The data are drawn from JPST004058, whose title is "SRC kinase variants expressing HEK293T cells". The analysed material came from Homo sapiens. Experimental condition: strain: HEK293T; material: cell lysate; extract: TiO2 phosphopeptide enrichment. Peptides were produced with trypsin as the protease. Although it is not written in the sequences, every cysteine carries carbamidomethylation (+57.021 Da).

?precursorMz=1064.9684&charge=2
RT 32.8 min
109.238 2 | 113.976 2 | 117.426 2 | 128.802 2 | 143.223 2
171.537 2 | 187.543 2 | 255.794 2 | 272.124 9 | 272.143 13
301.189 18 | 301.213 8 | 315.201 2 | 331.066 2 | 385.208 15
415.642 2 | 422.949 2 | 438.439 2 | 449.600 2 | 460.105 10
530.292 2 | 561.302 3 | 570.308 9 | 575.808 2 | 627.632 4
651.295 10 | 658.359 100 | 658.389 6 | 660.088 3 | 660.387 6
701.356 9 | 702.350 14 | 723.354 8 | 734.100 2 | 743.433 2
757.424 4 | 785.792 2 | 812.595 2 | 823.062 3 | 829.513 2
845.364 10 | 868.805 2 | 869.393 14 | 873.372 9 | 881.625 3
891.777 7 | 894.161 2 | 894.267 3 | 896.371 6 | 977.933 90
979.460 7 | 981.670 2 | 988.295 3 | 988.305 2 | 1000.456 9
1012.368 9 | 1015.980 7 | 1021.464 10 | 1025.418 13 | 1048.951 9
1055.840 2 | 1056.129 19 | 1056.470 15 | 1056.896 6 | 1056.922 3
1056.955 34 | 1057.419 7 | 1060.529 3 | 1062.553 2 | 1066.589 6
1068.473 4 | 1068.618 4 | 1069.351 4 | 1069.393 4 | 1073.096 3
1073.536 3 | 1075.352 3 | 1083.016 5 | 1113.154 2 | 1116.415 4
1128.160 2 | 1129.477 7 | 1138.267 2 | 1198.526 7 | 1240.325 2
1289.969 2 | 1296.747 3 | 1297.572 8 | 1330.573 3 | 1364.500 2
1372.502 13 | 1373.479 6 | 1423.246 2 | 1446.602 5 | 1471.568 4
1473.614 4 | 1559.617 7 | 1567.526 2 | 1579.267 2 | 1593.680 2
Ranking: {"SSPLGQNDNSEY(+79.97)VPM(+15.99)LPGK": "confident, 99%"}
Modifications: phosphorylation on Y12 and oxidation on M15 | Cleavages seen: 9 of 18 | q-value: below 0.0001 | Protein match: Insulin receptor substrate 4 (IRS4, O14654) | Organism: Homo sapiens
Ion assignments: {"b3": 272.124, "y3": 301.189, "b4": 385.208, "y5": 561.302, "y6": 658.359, "y7": 757.424, "b9-NH3": 896.371, "y17^2": 977.933, "y8": 1000.456, "p-H3PO4^2": 1015.980, "b11": 1129.477, "y10-H2O": 1198.526, "y11": 1330.573, "b12": 1372.502, "b13": 1471.568}